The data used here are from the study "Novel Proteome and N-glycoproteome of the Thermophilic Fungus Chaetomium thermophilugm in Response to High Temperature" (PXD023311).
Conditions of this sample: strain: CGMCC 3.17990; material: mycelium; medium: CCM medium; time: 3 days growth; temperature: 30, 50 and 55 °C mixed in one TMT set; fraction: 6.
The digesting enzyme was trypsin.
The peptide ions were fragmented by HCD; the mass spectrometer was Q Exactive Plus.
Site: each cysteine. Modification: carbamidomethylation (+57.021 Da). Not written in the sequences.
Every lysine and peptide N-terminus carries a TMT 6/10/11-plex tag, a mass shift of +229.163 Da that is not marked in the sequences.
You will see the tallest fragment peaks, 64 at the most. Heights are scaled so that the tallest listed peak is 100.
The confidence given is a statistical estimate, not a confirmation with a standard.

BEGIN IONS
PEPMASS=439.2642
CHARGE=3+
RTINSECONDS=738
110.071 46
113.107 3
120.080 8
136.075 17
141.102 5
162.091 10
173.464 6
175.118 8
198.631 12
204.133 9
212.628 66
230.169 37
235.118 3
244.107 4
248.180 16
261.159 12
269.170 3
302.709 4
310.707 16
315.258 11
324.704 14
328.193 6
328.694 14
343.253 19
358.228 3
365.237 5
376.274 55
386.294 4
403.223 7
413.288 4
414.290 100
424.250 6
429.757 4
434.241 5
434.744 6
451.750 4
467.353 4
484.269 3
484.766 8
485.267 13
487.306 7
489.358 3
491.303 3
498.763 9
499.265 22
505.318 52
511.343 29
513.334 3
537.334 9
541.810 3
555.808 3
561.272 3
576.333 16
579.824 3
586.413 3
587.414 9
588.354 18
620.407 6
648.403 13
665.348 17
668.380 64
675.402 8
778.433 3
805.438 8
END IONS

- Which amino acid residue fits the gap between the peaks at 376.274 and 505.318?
  The gap amounts to 129.044; the matching residue is glutamate (E) at residue mass 129.043.

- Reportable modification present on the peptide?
  No modification to report.

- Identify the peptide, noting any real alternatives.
    IAPHYEK (confidence 0.99)

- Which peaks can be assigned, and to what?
  376.274 = y1 +K, 505.318 = y2 +E, 668.380 = y3 +Y, 805.438 = y4 +H, 403.223 = y4^2, 451.750 = y5^2 +P, 343.253 = b1 +I, 414.290 = b2 +A, 511.343 = b3 +P, 648.403 = b4 +H, 324.704 = b4^2, 487.306 = y2-H2O, 315.258 = a1, 386.294 = a2, 620.407 = a4, 235.118 = int PH, 110.071 = imm(H), 136.075 = imm(Y), 230.169 = cleaved tag

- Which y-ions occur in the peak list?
  y1, y2, y3, y4 and y5.

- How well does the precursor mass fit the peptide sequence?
  The computed m/z is 439.2640; the error is therefore +0.5 ppm.

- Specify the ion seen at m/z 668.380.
  The peak at m/z 668.380 comes from y3, that is, the last 3 residues (YEK), charge 1+.